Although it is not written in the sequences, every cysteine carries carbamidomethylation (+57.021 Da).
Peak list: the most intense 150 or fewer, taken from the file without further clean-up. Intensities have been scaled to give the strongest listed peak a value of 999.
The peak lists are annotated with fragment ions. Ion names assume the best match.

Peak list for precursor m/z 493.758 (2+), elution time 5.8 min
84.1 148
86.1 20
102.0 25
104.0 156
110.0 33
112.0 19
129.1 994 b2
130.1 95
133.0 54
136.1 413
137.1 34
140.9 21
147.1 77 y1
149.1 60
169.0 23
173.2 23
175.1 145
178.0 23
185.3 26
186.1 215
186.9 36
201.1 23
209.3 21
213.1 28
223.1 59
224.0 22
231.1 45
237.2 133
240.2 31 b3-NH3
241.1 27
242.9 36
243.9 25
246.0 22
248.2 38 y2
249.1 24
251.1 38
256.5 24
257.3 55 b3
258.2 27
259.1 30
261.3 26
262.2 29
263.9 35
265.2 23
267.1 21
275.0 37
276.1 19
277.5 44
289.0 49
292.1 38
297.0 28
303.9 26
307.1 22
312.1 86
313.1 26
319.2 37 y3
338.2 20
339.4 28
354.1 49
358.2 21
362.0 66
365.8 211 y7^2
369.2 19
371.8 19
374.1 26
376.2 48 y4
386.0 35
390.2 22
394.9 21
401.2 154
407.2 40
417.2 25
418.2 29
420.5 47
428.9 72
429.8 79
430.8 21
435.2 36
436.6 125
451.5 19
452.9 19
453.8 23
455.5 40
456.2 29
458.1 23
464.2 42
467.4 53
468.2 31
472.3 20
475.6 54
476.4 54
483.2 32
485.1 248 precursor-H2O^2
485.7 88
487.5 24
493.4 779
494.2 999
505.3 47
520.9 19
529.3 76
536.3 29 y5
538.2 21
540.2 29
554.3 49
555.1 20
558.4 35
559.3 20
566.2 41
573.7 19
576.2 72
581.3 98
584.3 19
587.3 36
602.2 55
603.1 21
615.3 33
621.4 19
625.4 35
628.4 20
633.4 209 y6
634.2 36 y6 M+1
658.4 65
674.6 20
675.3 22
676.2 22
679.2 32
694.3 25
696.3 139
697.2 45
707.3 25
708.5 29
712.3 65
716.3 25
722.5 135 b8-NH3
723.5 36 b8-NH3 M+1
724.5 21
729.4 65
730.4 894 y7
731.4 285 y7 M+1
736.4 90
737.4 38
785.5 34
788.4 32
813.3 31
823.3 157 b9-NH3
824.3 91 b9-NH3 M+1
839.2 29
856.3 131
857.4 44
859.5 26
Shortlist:
#1 AGKPPCGATK - 0.99
Modified residues: only the fixed ones
Elemental formula: C41H71N13O13S
Calculated mass: 985.5015 Da
Explained intensity: 32%
Measured neutral mass: 985.501 Da
Stretches of unproven order: A1-G2

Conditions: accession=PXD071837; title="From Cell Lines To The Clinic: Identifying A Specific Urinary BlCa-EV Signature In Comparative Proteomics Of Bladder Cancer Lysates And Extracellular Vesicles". The sample under study is from Homo sapiens. The peptides come from proteins digested with trypsin. These are HCD spectra acquired on Orbitrap Eclipse. Expect fragment mass errors of up to 0.5 m/z.